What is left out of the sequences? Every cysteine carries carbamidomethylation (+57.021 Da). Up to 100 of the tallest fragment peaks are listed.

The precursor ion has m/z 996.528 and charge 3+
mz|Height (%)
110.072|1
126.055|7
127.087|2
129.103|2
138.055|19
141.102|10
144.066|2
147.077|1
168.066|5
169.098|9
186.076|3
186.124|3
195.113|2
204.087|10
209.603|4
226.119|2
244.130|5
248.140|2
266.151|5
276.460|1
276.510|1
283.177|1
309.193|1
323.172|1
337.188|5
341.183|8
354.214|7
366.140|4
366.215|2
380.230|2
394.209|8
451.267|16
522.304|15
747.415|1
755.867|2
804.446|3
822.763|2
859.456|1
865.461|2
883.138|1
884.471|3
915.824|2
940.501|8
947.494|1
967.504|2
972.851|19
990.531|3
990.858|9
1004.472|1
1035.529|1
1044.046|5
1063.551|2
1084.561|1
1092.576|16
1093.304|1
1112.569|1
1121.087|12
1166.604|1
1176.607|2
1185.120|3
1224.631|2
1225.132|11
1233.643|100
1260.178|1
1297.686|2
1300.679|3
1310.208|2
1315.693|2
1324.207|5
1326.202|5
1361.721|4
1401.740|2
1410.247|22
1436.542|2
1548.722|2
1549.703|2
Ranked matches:
- APPAGKPQGPPPPPQGGRPPRPAQGQQPPQ (very likely)
Modifications: none
Formula: C132H207N43O37
Cleavages seen: 15 of 29
Taxon: Homo sapiens
Residues the ladder does not order: P11-R18, P19-Q26
Fragment ions:
mz,ion
147.077,y1
244.130,y2
341.183,y3
1300.679,y12
1044.046,y20^2+
1092.576,y21^2+
1121.087,y22^2+
1185.120,y23^2+
1233.643,y24^2+
1297.686,y25^2+
1326.202,y26^2+
1361.721,y27^2+
1410.247,y28^2+
940.501,y28^3+
972.851,y29^3+
169.098,b2
266.151,b3
337.188,b4
394.209,b5
522.304,b6
747.415,b8
804.446,b9
1260.178,b26^2+
1324.207,b27^2+
226.119,y2-H2O
323.172,y3-H2O
1035.529,y20-NH3^2+
1112.569,y22-NH3^2+
1176.607,y23-NH3^2+
1225.132,y24-NH3^2+
1401.740,y28-NH3^2+
248.140,b3-H2O
884.471,b10-NH3
1315.693,b27-NH3^2+
141.102,a2
309.193,a4
366.215,a5
990.531,prec-H2O^3+
990.858,prec-NH3^3+
186.124,int GK
195.113,int PP
283.177,int GKP
354.214,int KPQ
451.267,int PPAGK

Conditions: Material from Homo sapiens was analysed. The sample: material: stimulated saliva; extract: LysC and trypsin digest; method: nano-LC C18 reversed phase, Q Exactive HF, top12 DDA HCD. For these spectra the fragmentation method was HCD.